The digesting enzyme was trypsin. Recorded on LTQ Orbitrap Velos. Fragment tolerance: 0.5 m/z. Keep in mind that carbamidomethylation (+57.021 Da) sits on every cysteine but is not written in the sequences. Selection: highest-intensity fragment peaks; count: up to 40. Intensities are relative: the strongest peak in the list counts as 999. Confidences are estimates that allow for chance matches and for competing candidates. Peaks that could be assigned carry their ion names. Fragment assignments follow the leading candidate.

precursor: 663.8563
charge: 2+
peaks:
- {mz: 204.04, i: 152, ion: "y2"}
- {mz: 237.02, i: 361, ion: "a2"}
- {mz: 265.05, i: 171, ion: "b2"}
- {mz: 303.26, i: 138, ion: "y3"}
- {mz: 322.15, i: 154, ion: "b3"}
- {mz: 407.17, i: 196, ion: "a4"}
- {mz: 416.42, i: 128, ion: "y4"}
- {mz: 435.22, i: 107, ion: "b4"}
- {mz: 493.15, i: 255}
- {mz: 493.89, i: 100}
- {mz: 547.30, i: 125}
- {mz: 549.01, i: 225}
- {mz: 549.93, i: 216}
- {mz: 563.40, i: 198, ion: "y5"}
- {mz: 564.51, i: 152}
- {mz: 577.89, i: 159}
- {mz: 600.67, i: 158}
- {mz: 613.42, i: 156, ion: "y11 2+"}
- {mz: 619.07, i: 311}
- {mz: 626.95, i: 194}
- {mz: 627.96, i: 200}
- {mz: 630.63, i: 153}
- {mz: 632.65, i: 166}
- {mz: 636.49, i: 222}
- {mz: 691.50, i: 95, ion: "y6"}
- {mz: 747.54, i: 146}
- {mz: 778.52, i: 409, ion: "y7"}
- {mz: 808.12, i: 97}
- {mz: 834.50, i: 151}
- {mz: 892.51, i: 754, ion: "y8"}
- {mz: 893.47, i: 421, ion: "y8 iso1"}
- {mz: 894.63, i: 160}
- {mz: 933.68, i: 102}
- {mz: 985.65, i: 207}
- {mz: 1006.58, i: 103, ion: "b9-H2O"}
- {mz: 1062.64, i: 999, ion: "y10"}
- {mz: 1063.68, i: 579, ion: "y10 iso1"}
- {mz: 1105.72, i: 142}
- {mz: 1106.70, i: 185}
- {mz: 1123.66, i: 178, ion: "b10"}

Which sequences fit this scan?
TYGINSQFLVGK (0.99)